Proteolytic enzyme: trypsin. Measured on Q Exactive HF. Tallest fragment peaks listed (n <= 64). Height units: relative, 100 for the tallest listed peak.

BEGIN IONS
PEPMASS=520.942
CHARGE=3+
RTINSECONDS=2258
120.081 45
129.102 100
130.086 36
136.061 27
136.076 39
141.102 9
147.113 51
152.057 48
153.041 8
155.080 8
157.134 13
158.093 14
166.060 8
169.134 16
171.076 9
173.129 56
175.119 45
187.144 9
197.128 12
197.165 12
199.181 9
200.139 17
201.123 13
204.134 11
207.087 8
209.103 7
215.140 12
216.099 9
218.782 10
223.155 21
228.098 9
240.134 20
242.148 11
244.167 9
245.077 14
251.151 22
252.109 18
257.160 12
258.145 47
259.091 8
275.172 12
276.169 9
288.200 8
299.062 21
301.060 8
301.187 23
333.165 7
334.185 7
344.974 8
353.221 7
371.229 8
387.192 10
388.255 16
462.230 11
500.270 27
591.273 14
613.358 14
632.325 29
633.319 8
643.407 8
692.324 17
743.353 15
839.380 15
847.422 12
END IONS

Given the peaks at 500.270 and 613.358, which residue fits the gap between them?
The separation is 113.088, consistent with leucine or isoleucine (L/I) at residue mass 113.084.

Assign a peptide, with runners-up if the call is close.
KEELLTSQDELQK (99%)

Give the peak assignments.
129.102 is y1-H2O | 130.086 is y1-NH3 | 147.113 is y1 | 240.134 is b2-H2O | 257.160 is y2-H2O | 258.145 is b2 | 275.172 is y2 | 371.229 is y3-NH3 | 387.192 is b3 | 388.255 is y3 | 500.270 is b4 | 613.358 is b5 | 632.325 is y5 | 743.353 is y6-NH3 | 847.422 is y7

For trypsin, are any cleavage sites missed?
Cleavage was missed after K1, for a total of 1.

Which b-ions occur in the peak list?
b2, b3, b4 and b5.